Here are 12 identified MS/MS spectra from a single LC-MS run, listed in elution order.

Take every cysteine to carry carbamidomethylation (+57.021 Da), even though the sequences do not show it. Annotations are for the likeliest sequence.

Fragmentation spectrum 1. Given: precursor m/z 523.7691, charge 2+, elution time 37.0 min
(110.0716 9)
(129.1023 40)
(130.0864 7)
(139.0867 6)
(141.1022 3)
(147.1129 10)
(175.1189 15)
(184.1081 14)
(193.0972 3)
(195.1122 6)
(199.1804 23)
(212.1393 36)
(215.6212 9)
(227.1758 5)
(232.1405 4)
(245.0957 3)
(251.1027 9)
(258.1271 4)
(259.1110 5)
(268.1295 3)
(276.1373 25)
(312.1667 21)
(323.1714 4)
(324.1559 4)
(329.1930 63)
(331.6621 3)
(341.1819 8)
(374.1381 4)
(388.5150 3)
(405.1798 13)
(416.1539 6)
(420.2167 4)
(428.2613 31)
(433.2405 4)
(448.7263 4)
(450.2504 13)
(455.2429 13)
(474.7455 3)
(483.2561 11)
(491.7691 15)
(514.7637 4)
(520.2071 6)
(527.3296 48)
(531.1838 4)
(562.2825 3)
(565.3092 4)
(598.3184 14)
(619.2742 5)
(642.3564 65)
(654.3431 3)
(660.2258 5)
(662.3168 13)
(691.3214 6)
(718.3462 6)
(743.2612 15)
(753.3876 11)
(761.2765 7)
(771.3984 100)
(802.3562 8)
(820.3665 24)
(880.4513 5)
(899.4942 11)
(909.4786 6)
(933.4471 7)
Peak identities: y1 = 175.1189 | y2 = 232.1405 | y3 = 329.1930 | y4 = 428.2613 | y5 = 527.3296 | y6 = 642.3564 | y7 = 771.3984 | y8 = 899.4942 | y8++ = 450.2504 | b2 = 276.1373 | b3 = 405.1798 | b4 = 520.2071 | b5 = 619.2742 | b6 = 718.3462 | y3-NH3 = 312.1667 | y7-H2O = 753.3876 | b2-CH4SO = 212.1393 | b2-H2O = 258.1271 | b2-NH3 = 259.1110 | b3-CH4SO = 341.1819 | b6-CH4SO = 654.3431 | precursor-CH4SO++ = 491.7691 | precursor-H2O++ = 514.7637
Sequence: M[Oxidation]KEDVVPGR
Confidence: 0.99

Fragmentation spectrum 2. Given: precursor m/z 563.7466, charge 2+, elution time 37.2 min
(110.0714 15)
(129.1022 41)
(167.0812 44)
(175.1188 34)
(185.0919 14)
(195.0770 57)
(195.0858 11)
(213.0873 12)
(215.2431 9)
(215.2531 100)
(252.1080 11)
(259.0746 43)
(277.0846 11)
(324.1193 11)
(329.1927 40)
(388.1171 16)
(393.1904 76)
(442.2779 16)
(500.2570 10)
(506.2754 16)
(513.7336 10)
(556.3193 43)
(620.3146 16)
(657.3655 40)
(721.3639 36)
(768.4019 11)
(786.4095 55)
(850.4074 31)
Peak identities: y1 = 175.1188 | y3 = 393.1904 | y4 = 506.2754 | y5 = 620.3146 | y6 = 721.3639 | y7 = 850.4074 | b2 = 277.0846 | y3-CH4SO = 329.1927 | y4-CH4SO = 442.2779 | y5-CH4SO = 556.3193 | y6-CH4SO = 657.3655 | y7-CH4SO = 786.4095 | b2-CH4SO = 213.0873 | b2-H2O = 259.0746 | b3-H2O = 388.1171
Sequence: EM[Oxidation]ETNIAM[Oxidation]R
Confidence: 0.99

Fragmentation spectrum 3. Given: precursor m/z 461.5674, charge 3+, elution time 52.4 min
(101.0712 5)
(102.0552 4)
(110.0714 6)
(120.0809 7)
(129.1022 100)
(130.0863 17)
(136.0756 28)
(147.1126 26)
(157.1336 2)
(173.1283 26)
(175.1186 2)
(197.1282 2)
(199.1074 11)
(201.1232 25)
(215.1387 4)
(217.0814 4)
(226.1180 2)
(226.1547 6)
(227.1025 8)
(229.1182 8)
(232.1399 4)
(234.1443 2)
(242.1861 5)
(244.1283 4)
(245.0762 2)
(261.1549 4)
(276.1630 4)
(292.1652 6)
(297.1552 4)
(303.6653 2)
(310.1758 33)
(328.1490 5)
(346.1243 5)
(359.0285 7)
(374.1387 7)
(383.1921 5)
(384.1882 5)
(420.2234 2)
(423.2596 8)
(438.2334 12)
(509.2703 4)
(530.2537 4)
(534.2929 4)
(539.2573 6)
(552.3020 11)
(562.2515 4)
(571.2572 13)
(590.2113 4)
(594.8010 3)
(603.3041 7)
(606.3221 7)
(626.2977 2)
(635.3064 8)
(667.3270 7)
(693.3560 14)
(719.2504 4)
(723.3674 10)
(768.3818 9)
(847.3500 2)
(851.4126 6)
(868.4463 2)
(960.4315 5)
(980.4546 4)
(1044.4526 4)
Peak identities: y1 = 147.1126 | y2 = 310.1758 | y3 = 423.2596 | y4 = 552.3020 | y5 = 667.3270 | y6 = 768.3818 | y8 = 1044.4526 | y9++ = 571.2572 | y10++ = 635.3064 | b2 = 242.1861 | b8 = 960.4315 | y1-H2O = 129.1022 | y1-NH3 = 130.0863 | y2-H2O = 292.1652 | y4-H2O = 534.2929 | y7-CH4SO = 851.4126 | y8-CH4SO = 980.4546 | y9-CH4SO++ = 539.2573 | y9-H2O++ = 562.2515 | y10-CH4SO++ = 603.3041 | y10-H2O++ = 626.2977 | int TDE = 346.1243 | int PEM[Oxidation] = 374.1387 | int PEM[Oxidation]TD = 590.2113 | int PEM[Oxidation]TDE = 719.2504 | imm. E = 102.0552 | imm. Y = 136.0756
Sequence: IKPEM[Oxidation]TDEIYK
Confidence: 0.99

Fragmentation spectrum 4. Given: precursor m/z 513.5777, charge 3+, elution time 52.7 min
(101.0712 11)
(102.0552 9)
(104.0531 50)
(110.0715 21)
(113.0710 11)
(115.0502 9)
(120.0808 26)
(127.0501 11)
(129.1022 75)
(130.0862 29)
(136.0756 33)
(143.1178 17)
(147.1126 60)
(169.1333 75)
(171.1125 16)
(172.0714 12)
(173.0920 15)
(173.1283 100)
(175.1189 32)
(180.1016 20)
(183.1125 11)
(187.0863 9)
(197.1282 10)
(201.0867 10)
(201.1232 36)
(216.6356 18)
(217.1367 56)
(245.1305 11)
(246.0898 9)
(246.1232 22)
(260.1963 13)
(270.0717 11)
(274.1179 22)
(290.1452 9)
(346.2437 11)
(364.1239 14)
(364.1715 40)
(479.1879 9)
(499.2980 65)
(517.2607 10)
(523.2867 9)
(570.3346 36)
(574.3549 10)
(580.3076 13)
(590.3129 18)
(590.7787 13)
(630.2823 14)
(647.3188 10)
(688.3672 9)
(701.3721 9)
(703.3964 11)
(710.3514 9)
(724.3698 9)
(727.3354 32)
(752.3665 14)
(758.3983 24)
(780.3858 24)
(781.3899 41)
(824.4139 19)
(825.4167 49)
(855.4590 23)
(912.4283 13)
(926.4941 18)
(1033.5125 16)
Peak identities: y1 = 147.1126 | y3 = 346.2437 | y5 = 574.3549 | y6 = 703.3964 | y9 = 1033.5125 | y9++ = 517.2607 | y10++ = 590.7787 | y11++ = 647.3188 | b2 = 115.0502 | b3 = 246.0898 | y1-H2O = 129.1022 | y1-NH3 = 130.0862 | imm. E = 102.0552 | imm. M = 104.0531
Sequence: GGMIM[Oxidation]TNDEDIAKK
Confidence: 0.99

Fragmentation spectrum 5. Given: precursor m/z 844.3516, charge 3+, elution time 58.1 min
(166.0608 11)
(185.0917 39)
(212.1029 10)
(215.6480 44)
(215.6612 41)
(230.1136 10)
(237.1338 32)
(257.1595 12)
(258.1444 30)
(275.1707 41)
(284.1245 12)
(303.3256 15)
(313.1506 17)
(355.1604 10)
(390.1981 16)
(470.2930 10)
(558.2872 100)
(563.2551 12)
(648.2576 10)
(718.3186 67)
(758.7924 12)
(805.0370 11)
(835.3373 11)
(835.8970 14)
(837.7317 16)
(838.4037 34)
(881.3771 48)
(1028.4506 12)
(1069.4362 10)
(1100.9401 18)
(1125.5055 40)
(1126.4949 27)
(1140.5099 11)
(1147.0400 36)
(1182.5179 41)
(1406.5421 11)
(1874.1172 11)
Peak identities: y2 = 275.1707 | y3 = 390.1981 | y5 = 558.2872 | y6 = 718.3186 | y7 = 881.3771 | y8 = 1028.4506 | y9 = 1125.5055 | y9++ = 563.2551 | y10 = 1182.5179 | b15 = 1406.5421 | y2-H2O = 257.1595 | y2-NH3 = 258.1444 | int ASA-H2O = 212.1029 | int ASA = 230.1136 | int PAD = 284.1245
Sequence: GSTTSGCGHASAQM[Oxidation]GPFYCPADQK
Confidence: 0.90

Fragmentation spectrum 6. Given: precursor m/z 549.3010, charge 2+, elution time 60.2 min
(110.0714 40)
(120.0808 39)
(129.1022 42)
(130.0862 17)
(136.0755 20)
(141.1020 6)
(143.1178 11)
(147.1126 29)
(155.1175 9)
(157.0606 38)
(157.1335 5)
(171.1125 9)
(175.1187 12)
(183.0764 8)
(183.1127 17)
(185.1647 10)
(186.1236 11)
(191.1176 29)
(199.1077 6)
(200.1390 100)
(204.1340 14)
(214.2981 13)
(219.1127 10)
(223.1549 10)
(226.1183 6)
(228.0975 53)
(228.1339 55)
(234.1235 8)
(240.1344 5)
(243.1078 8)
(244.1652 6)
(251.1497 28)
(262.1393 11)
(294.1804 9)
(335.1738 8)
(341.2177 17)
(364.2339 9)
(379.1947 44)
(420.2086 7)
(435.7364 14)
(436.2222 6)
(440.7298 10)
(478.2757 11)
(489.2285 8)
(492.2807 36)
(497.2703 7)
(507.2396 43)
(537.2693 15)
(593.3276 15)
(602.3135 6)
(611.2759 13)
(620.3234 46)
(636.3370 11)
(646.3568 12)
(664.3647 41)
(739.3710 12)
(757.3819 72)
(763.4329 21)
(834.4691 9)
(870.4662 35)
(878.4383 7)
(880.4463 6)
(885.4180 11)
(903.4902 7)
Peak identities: y1 = 147.1126 | y2 = 262.1393 | y4 = 420.2086 | y5 = 507.2396 | y6 = 620.3234 | y7 = 757.3819 | y7++ = 379.1947 | y8 = 870.4662 | y8++ = 435.7364 | y9++ = 492.2807 | b2 = 228.1339 | b3 = 341.2177 | b4 = 478.2757 | y1-H2O = 129.1022 | y1-NH3 = 130.0862 | y5-H2O = 489.2285 | y6-H2O = 602.3135 | y7-H2O = 739.3710 | a2 = 200.1390 | int IH-CO = 223.1549 | int IH = 251.1497 | int LIH = 364.2339 | imm. H = 110.0714
Sequence: NLIHLSGTDK
Confidence: 0.99

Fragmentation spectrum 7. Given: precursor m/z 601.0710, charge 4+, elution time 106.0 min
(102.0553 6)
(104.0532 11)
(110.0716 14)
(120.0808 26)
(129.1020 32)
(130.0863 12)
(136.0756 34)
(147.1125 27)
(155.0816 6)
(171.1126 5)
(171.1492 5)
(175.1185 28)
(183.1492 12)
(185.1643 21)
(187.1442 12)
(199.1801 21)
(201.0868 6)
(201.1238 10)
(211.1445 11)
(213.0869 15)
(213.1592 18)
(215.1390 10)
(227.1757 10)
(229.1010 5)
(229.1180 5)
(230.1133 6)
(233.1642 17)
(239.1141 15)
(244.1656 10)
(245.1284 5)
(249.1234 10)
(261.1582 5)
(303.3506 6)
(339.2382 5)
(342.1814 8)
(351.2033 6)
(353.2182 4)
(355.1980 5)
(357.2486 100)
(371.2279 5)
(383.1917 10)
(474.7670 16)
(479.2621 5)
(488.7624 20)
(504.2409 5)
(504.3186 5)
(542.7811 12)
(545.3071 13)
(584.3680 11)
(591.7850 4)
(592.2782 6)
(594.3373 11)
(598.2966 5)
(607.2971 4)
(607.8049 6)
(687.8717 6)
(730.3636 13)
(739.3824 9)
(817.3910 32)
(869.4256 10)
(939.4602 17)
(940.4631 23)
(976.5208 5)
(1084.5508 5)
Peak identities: y1 = 147.1125 | y3 = 351.2033 | y4 = 479.2621 | y7 = 730.3636 | y8 = 817.3910 | y11 = 1084.5508 | y11++ = 542.7811 | y12++ = 607.2971 | b2 = 239.1141 | b5 = 594.3373 | b9 = 976.5208 | b9++ = 488.7624 | b10++ = 545.3071 | b13++ = 687.8717 | y1-H2O = 129.1020 | y1-NH3 = 130.0863 | y12-H2O++ = 598.2966 | int KLP = 339.2382 | int GPLS = 355.1980 | int PDAV = 383.1917 | imm. E = 102.0553 | imm. H = 110.0716 | imm. F = 120.0808
Sequence: THNKLPDAVIVEGPLSGGHQGFK
Confidence: 0.99

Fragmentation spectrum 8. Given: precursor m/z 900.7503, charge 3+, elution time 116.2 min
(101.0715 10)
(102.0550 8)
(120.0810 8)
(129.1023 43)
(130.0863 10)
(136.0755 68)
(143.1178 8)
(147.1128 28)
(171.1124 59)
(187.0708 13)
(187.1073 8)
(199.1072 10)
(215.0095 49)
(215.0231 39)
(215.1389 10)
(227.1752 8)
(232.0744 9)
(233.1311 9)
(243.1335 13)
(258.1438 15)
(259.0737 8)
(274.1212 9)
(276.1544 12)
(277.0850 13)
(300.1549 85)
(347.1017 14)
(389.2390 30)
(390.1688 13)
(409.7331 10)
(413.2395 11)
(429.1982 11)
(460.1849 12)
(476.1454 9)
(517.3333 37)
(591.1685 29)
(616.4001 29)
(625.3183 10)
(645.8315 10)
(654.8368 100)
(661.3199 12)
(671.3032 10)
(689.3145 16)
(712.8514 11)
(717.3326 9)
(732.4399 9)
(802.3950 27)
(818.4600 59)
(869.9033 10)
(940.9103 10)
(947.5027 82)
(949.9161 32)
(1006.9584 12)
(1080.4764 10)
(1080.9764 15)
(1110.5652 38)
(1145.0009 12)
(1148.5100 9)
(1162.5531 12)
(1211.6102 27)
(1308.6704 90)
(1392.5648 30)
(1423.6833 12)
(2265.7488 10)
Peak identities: y1 = 147.1128 | y2 = 276.1544 | y3 = 389.2390 | y4 = 517.3333 | y5 = 616.4001 | y7 = 818.4600 | y7++ = 409.7331 | y8 = 947.5027 | y9 = 1110.5652 | y10 = 1211.6102 | y11 = 1308.6704 | y11++ = 654.8368 | y12 = 1423.6833 | y15++ = 869.9033 | y16++ = 949.9161 | b2 = 171.1124 | b3 = 300.1549 | b4 = 413.2395 | b6 = 689.3145 | b7 = 802.3950 | b12 = 1392.5648 | y1-H2O = 129.1023 | y1-NH3 = 130.0863 | y2-H2O = 258.1438 | y11-H2O++ = 645.8315 | y16-H2O++ = 940.9103 | b6-CH4SO = 625.3183 | b6-H2O = 671.3032 | a2 = 143.1178 | a6 = 661.3199 | int GE = 187.0708 | int PT = 199.1072 | int EL-CO = 215.1389 | int CA = 232.0744 | int EL = 243.1335 | int EM[Oxidation]-H2O = 259.0737 | int IC = 274.1212 | int EM[Oxidation] = 277.0850 | int CAD = 347.1017 | int LEM[Oxidation] = 390.1688 | int GELE = 429.1982 | int ICAD = 460.1849 | int CADE = 476.1454 | imm. E = 102.0550 | imm. Y = 136.0755
Sequence: LGELEM[Oxidation]ICADEDPTYESDVKIEK
Confidence: 0.99

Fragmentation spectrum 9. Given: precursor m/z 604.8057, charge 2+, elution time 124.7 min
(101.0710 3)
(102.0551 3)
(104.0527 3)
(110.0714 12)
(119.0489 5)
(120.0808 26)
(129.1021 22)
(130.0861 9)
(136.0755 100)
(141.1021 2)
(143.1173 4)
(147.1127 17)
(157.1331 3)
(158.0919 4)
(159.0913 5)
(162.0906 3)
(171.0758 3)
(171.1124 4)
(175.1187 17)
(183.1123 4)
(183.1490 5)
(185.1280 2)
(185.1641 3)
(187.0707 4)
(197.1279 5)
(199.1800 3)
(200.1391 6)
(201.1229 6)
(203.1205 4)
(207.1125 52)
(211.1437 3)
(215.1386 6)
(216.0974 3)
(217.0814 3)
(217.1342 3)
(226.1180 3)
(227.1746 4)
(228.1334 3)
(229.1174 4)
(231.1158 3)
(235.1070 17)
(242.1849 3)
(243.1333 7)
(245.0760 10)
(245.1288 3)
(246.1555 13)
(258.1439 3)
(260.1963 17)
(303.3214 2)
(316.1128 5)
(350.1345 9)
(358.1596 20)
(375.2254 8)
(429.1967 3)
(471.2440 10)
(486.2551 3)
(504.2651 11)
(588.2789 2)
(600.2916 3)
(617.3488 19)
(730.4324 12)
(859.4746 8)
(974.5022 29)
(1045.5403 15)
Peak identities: y1 = 147.1127 | y2 = 260.1963 | y3 = 375.2254 | y4 = 504.2651 | y5 = 617.3488 | y6 = 730.4324 | y7 = 859.4746 | y8 = 974.5022 | y9 = 1045.5403 | b2 = 235.1070 | b3 = 350.1345 | y1-H2O = 129.1021 | y1-NH3 = 130.0861 | y2-H2O = 242.1849 | y4-H2O = 486.2551 | a2 = 207.1125 | int AD = 187.0707 | int LL-CO = 199.1800 | int DL-CO = 201.1229 | int EL-CO = 215.1386 | int DE-CO = 217.0814 | int LL = 227.1746 | int DL = 229.1174 | int EL = 243.1333 | int DE = 245.0760 | int ADE = 316.1128 | int DEL = 358.1596 | int ADEL = 429.1967 | int DELL = 471.2440 | imm. E = 102.0551 | imm. Y = 136.0755
Sequence: YADELLEDLK
Confidence: 0.99

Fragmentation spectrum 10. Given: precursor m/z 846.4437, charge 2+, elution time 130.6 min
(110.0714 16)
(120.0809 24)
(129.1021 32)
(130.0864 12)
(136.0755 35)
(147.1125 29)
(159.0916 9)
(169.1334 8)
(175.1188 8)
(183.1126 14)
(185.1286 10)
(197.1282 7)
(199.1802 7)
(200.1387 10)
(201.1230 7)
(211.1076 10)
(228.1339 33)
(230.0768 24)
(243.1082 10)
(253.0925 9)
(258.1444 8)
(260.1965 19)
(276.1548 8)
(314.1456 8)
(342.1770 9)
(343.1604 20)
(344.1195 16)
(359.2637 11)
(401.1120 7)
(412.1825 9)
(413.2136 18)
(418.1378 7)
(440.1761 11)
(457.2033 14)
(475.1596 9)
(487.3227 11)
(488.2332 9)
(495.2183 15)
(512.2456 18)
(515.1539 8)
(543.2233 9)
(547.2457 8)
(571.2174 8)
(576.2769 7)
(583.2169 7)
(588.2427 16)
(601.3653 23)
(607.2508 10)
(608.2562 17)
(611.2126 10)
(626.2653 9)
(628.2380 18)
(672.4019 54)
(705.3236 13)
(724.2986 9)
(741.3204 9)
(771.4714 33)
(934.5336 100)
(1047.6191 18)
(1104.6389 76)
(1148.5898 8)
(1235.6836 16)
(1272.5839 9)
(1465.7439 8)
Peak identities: y1 = 147.1125 | y2 = 260.1965 | y3 = 359.2637 | y4 = 487.3227 | y5 = 601.3653 | y6 = 672.4019 | y7 = 771.4714 | y8 = 934.5336 | y9 = 1047.6191 | y10 = 1104.6389 | y11 = 1235.6836 | b2 = 228.1339 | b3 = 343.1604 | b4 = 457.2033 | b5 = 588.2427 | y1-H2O = 129.1021 | y1-NH3 = 130.0864 | b2-NH3 = 211.1076 | b4-NH3 = 440.1761 | b5-NH3 = 571.2174 | b6-NH3 = 628.2380 | b7-NH3 = 741.3204 | a2 = 200.1387 | int ND = 230.0768 | int NQ = 243.1082 | int ANQ = 314.1456 | int NQV = 342.1770 | int NDN = 344.1195 | int VANQ = 413.2136 | int DNMG = 418.1378 | int NDNM = 475.1596 | imm. Y = 136.0755
Sequence: LNDNMGIYVANQVIK
Confidence: 0.99

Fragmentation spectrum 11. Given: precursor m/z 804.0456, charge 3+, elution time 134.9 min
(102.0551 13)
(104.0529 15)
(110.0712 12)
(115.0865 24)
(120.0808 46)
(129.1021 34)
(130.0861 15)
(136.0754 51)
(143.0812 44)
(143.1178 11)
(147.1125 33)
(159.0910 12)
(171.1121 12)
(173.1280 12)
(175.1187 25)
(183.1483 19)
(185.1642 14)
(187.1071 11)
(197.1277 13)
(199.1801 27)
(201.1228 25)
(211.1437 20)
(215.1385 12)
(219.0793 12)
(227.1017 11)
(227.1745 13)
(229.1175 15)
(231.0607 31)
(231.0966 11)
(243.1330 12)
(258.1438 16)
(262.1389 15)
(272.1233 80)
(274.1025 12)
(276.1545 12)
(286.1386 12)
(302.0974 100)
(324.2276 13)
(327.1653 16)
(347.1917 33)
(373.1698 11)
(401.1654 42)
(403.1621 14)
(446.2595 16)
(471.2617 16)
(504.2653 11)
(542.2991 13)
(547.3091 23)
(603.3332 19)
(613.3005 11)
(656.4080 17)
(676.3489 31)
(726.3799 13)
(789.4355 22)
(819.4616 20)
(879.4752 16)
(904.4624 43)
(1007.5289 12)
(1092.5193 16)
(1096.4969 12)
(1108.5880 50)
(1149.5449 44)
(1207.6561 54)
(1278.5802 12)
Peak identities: y1 = 147.1125 | y2 = 276.1545 | y3 = 347.1917 | y4 = 446.2595 | y5 = 547.3091 | y6 = 676.3489 | y7 = 789.4355 | y8 = 904.4624 | y10 = 1092.5193 | y11 = 1149.5449 | y12 = 1278.5802 | b2 = 143.0812 | b3 = 272.1233 | b4 = 403.1621 | b6 = 613.3005 | b7 = 726.3799 | y1-H2O = 129.1021 | y1-NH3 = 130.0861 | y2-H2O = 258.1438 | a2 = 115.0865 | int PII = 324.2276 | int PIIM[Oxidation] = 471.2617 | int PIIM[Oxidation]A = 542.2991 | imm. E = 102.0551 | imm. M = 104.0529
Sequence: AAEMPIIM[Oxidation]ASTEGGMDIETVAEK
Confidence: 0.99

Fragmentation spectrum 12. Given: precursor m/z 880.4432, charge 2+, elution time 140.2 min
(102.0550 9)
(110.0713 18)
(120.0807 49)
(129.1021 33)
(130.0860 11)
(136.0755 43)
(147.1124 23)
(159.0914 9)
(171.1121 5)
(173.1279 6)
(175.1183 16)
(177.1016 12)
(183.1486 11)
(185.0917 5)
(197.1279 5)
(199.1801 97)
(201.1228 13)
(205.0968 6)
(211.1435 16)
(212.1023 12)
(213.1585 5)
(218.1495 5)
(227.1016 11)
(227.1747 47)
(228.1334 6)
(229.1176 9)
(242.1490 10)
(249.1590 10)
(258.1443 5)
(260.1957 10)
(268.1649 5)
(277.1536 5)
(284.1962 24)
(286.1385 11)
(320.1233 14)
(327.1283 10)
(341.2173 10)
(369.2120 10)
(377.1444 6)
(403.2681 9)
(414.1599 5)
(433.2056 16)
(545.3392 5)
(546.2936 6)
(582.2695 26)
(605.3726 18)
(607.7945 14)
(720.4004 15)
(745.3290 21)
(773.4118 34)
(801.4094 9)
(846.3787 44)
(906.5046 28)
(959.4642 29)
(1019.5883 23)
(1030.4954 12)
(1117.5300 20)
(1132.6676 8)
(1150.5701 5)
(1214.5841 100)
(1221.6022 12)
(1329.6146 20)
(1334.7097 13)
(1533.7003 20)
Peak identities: y1 = 147.1124 | y4 = 582.2695 | y5 = 745.3290 | y6 = 846.3787 | y7 = 959.4642 | y8 = 1030.4954 | y9 = 1117.5300 | y10 = 1214.5841 | y10++ = 607.7945 | y11 = 1329.6146 | y13 = 1533.7003 | b2 = 227.1747 | b3 = 284.1962 | b5 = 546.2936 | b8 = 801.4094 | y1-H2O = 129.1021 | y1-NH3 = 130.0860 | y2-NH3 = 277.1536 | a2 = 199.1801 | a8 = 773.4118 | int IG = 171.1121 | int GF-CO = 177.1016 | int PS = 185.0917 | int GF = 205.0968 | int GFD = 320.1233 | int PSAI = 369.2120 | int IGFD = 433.2056 | imm. F = 120.0807 | imm. Y = 136.0755
Sequence: LIGFDPSAITYCQFK
Confidence: 0.99

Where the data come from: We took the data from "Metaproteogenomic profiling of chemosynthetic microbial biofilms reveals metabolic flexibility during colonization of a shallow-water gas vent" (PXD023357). The sample: organism: microbial mat metagenome (Epsilon- and Gammaproteobacteria); material: filamentous microbial biofilm; setting: shallow-water marine gas vent, about 3 m depth; extract: total protein, Laemmli buffer and urea, in-gel trypsin digest; method: label-free nanoLC-MS/MS, C18, Q Exactive HF, data-dependent acquisition. Digestion enzyme: trypsin.